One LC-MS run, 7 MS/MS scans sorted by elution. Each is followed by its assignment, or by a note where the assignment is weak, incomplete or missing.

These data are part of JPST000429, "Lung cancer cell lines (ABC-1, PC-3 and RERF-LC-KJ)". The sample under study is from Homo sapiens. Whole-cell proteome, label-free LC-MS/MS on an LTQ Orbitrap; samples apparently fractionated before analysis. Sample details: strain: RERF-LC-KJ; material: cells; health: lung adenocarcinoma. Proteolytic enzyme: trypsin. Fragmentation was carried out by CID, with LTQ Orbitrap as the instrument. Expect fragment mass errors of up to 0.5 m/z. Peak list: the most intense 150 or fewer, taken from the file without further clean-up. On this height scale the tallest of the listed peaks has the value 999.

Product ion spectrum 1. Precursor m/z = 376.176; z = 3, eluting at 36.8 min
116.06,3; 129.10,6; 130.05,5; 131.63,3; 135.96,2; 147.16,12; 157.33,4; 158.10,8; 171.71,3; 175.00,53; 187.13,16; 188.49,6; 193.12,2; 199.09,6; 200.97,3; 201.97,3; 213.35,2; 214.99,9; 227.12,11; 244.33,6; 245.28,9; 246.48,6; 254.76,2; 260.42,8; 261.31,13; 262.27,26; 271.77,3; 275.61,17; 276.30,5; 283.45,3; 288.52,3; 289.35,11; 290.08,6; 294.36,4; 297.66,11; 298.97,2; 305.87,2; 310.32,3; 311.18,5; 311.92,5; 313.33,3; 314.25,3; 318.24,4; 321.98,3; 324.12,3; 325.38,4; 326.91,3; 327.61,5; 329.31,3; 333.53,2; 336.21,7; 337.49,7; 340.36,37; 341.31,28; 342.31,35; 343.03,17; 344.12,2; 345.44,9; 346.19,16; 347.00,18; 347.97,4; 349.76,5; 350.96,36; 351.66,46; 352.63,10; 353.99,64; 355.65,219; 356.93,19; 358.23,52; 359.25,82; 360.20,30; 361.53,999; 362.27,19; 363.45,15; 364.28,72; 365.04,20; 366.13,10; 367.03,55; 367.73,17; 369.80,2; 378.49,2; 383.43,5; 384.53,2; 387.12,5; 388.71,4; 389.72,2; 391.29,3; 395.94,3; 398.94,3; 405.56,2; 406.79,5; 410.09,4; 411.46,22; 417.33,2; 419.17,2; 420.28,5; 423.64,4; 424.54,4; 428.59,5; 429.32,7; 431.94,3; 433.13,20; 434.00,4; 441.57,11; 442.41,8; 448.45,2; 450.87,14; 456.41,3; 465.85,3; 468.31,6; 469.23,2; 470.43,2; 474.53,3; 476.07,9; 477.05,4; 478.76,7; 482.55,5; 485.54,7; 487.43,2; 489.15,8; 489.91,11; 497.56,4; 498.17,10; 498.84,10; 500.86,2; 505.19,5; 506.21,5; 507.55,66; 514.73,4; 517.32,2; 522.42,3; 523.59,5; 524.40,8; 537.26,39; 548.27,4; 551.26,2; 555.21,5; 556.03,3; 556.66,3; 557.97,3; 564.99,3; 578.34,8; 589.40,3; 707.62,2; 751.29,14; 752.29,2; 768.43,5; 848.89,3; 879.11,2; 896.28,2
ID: DDSETGFNLK picked at isotope +1 [moderate]; else QSM(ox)SSQSLDK [very low]
Ion assignments, taking the likeliest candidate: 340.36 y6^2+

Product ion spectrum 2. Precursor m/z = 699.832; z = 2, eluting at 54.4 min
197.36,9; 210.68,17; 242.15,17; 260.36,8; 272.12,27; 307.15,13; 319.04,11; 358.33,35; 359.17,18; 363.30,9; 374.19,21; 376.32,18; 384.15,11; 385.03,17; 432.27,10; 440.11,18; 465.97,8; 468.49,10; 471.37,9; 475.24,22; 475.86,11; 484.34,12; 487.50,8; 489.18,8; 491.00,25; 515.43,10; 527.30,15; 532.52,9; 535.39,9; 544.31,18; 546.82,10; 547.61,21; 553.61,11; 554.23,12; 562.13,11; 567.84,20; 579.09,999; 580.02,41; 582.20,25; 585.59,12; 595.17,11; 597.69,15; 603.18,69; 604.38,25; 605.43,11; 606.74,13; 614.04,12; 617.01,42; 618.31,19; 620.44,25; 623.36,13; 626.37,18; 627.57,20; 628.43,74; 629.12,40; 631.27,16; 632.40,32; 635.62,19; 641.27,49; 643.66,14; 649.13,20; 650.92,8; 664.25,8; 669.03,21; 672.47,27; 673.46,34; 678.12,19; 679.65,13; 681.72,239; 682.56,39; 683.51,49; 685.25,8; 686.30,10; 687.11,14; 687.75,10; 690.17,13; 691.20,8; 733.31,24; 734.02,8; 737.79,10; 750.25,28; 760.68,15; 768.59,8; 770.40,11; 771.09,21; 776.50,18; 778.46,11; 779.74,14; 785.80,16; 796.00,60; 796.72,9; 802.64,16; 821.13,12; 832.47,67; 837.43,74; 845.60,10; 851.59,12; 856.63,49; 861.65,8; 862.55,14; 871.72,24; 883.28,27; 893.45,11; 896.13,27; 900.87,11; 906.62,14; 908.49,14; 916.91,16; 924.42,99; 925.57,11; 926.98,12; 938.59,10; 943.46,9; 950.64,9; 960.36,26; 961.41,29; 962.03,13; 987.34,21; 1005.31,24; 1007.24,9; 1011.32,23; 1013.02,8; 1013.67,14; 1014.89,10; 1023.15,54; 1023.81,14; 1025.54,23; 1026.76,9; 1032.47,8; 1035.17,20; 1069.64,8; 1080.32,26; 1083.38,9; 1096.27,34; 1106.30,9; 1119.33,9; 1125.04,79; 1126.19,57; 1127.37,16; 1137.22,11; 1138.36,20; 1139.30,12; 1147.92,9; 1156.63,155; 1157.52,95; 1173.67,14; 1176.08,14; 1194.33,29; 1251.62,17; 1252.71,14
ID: QSSATSSFGGLGGGSV [high]
Modified residues: none; Elemental formula: C57H91N17O24; Share of listed intensity explained: 14%; Source protein: Keratin, type I cytoskeletal 19 (KRT19, P08727)
Ion assignments: 374.19 b4; 475.24 b5; 603.18 y8; 604.38 y8 iso1; 649.13 b7; 750.25 y9; 796.00 b8; 837.43 y10; 924.42 y11; 925.57 y11 iso1; 1005.31 b11-H2O; 1023.15 b11; 1080.32 b12; 1096.27 y13; 1194.33 b14

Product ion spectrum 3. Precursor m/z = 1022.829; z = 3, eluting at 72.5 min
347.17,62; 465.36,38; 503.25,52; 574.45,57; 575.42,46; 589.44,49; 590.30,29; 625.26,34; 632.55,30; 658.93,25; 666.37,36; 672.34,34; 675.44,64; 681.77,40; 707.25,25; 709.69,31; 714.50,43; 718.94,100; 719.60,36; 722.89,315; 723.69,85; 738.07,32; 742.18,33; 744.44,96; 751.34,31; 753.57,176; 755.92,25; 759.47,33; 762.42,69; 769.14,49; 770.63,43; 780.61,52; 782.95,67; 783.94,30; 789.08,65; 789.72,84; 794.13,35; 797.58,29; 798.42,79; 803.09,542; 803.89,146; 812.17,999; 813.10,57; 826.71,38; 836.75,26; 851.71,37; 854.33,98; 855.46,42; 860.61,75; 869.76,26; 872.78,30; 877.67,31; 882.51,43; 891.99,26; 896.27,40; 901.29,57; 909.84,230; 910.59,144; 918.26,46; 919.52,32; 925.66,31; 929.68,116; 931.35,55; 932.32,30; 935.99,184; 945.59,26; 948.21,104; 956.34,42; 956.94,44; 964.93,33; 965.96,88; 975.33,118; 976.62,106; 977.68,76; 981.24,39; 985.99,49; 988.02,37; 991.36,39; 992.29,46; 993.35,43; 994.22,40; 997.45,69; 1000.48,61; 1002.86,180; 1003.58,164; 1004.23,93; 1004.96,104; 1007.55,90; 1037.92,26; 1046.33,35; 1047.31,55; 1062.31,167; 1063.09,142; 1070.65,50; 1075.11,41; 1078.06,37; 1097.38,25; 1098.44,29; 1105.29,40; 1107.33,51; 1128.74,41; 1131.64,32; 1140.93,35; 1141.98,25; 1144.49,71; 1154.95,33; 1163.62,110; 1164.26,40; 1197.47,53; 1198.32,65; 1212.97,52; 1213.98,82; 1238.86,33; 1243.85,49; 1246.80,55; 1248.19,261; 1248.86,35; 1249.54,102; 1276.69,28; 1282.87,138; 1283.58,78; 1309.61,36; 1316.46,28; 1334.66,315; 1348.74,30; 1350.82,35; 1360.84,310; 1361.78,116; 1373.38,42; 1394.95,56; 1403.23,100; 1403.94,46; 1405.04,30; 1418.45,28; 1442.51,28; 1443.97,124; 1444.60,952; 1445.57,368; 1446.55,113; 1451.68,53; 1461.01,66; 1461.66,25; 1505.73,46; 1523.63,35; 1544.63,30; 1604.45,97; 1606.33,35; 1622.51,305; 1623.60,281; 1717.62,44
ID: SC[+71.0371]HGWVLGEHGDSSVPVWSGMNVAGVSLK [high]
Source protein: L-lactate dehydrogenase A chain (LDHA, P00338)
Ion assignments: 503.25 y5; 718.94 b13^2+; 722.89 y14^2+; 812.17 b15^2+; 854.33 b7; 855.46 b7 iso1; 909.84 b17^2+; 918.26 y9; 975.33 y10; 1002.86 b18^2+; 1004.96 y20-H2O^2+; 1046.33 b19^2+; 1062.31 y11; 1163.62 y23^2+; 1212.97 y24^2+; 1282.87 b24^2+; 1334.66 y26^2+; 1360.84 b26^2+; 1403.23 y27^2+; 1403.94 b27^2+; 1418.45 b13-H2O; 1444.60 y14; 1445.57 y14 iso1; 1604.45 b15-H2O; 1622.51 b15; 1623.60 b15 iso1

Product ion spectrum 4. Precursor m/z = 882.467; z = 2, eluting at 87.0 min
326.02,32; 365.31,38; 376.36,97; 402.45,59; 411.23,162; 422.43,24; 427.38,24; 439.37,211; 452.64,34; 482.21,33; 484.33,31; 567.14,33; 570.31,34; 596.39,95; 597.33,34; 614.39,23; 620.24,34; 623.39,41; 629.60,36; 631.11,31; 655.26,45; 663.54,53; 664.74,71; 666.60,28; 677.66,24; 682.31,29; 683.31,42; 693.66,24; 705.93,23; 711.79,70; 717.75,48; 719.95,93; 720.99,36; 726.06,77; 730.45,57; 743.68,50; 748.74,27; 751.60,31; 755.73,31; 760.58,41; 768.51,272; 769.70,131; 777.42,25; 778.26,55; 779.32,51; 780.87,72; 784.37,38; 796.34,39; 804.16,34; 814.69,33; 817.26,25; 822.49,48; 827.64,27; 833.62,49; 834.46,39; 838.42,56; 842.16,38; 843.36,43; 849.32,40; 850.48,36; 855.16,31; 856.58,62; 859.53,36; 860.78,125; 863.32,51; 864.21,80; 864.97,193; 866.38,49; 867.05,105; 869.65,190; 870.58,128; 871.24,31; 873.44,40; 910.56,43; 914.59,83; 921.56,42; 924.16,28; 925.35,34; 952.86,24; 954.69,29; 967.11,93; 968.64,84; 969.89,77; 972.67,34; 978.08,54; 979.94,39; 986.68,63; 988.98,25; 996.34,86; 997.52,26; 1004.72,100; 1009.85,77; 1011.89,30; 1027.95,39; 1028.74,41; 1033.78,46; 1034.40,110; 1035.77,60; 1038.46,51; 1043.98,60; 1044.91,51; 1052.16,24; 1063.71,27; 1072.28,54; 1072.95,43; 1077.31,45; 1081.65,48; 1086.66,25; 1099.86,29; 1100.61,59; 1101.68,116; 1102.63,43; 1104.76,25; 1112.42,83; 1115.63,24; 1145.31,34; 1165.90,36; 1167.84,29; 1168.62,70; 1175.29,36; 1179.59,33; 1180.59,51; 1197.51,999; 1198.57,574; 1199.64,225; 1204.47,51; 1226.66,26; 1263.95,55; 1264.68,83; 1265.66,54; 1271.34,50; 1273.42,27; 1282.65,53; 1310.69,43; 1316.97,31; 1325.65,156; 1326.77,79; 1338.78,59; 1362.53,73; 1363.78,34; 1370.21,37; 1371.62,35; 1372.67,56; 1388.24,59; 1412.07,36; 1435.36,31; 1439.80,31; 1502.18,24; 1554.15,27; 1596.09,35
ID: CPLPRPWALTFSYGR [high]
Source protein: Fructose-bisphosphate aldolase C (ALDOC, P09972)
Ion assignments: 411.23 b4; 482.21 y4; 730.45 y6; 843.36 y7; 914.59 y8; 921.56 b8; 1034.40 b9; 1100.61 y9; 1179.59 y10-H2O; 1197.51 y10; 1198.57 y10 iso1; 1264.68 b11-H2O; 1282.65 b11

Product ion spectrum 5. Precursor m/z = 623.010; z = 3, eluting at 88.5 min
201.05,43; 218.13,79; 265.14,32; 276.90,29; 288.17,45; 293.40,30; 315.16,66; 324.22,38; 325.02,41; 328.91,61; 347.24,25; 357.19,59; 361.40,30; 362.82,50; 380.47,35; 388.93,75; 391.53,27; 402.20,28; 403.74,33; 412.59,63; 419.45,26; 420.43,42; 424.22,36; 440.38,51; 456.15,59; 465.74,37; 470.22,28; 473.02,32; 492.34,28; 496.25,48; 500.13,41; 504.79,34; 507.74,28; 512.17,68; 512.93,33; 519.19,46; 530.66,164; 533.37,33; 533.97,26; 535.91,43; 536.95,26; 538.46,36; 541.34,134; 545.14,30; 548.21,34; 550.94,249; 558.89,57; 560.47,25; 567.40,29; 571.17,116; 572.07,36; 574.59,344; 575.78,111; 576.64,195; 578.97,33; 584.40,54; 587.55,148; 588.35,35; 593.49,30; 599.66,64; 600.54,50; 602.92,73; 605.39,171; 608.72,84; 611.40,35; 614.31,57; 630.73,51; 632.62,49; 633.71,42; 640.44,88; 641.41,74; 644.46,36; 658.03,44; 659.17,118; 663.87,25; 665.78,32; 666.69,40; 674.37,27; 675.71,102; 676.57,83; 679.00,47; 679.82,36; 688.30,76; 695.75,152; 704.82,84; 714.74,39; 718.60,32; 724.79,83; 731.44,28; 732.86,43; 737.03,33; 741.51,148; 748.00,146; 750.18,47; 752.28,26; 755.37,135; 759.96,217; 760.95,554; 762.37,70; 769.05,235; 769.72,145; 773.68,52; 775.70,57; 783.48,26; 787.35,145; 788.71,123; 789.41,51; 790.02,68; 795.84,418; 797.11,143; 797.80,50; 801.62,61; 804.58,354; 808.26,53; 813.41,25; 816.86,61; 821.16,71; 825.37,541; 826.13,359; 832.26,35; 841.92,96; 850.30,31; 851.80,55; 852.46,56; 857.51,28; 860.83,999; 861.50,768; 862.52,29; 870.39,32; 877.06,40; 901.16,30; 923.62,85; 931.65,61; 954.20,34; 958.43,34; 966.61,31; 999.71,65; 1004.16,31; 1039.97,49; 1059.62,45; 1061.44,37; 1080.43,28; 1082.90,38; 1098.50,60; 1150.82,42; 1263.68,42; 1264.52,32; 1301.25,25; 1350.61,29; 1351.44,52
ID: FGAQLAHIQALISGIEAQ [high]
Modified residues: none; Elemental formula: C84H135N23O25; Share of listed intensity explained: 22%; Source protein: Keratin, type I cytoskeletal 19 (KRT19, P08727)
Ion assignments: 218.13 y2; 347.24 y3; 571.17 b6-NH3; 572.07 b6-NH3 iso1; 640.44 y12^2+; 675.71 y13^2+ or b13^2+; 695.75 b14-H2O^2+ or b14-NH3^2+; 704.82 b14^2+; 760.95 b15^2+; 825.37 b16^2+; 860.83 y17^2+ or b17^2+; 966.61 b9; 1263.68 b12; 1264.52 b12 iso1

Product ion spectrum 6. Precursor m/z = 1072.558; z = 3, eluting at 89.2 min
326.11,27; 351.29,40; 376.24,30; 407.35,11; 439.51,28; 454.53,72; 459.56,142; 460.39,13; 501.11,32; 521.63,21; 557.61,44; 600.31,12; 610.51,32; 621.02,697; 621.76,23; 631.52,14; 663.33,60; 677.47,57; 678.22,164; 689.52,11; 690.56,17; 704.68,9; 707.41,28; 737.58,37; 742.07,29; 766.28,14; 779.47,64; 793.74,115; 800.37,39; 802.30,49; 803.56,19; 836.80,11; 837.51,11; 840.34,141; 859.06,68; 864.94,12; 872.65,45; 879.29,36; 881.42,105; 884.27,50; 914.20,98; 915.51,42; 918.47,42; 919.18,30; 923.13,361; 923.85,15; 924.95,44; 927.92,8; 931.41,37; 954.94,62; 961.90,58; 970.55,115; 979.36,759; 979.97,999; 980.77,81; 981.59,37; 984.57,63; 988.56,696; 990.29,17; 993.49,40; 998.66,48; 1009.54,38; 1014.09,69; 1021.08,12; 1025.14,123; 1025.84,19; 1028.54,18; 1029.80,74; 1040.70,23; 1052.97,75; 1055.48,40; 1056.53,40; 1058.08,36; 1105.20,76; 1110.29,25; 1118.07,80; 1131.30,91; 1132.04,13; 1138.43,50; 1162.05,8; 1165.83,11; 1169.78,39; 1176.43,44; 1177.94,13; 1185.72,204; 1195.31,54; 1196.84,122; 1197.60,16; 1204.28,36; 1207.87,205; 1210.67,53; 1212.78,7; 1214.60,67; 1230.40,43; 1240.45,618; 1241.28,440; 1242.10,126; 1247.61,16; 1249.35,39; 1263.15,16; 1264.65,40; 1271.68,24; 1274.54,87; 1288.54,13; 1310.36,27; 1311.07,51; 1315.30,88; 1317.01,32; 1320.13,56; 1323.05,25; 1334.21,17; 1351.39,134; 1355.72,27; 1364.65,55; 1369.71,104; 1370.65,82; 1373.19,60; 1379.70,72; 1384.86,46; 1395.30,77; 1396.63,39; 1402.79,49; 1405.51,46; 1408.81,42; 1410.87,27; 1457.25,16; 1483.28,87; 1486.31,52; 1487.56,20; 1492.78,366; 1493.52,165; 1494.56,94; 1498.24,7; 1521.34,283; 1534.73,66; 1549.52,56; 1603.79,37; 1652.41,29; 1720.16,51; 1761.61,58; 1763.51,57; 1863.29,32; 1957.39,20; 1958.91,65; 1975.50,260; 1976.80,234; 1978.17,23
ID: GYWASLDASTQTTHELTIPNNLIGC[+71.0371]IIGR [high]
Source protein: Poly(rC)-binding protein 1 (PCBP1, Q15365)
Ion assignments: 621.02 y11^2+; 678.22 b6; 802.30 y7; 840.34 y15-NH3^2+ or y15-H2O^2+; 881.42 b16^2+; 915.51 y8; 979.36 b18-H2O^2+; 988.56 b18^2+; 1207.87 b22^2+; 1240.45 y11; 1241.28 y11 iso1; 1369.71 y25^2+; 1379.70 b25^2+; 1492.78 b27^2+; 1521.34 b28^2+; 1761.61 b16

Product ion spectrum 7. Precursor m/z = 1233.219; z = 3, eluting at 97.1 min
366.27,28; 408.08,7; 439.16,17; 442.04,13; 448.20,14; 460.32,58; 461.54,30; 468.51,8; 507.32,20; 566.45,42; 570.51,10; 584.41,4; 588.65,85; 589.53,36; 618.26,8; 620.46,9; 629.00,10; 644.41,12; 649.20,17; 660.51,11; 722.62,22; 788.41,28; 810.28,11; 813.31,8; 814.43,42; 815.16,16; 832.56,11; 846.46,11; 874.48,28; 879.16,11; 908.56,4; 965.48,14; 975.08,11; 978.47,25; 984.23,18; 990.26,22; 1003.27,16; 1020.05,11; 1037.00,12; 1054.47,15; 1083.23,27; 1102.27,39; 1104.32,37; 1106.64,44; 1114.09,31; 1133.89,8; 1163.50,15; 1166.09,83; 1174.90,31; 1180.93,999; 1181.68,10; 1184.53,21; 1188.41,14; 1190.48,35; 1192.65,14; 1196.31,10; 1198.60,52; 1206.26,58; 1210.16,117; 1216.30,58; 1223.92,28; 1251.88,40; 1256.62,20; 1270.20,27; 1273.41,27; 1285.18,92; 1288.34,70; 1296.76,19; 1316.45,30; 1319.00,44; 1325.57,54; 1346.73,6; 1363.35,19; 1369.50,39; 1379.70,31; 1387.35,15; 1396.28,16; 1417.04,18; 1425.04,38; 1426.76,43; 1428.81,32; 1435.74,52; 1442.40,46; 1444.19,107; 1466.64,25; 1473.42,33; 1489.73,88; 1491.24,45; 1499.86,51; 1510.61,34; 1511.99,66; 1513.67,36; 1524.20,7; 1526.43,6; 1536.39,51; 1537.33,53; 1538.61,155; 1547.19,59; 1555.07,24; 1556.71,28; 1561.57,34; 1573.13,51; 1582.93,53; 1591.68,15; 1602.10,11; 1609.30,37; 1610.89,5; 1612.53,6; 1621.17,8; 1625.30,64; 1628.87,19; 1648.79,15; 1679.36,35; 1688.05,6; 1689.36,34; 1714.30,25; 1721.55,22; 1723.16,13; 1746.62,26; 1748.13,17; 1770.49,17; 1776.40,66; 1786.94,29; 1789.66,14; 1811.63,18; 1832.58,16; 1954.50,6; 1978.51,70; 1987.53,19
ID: AEDEEC[+71.0371]ENDGVGGNLLC[+71.0371]SYGTPPDSPGNLLSFPR picked at isotope +3 [very low]
Ion assignments: 990.26 y18^2+; 1184.53 y11-H2O; 1198.60 b22^2+; 1379.70 y13-NH3; 1425.04 b27^2+; 1538.61 b29^2+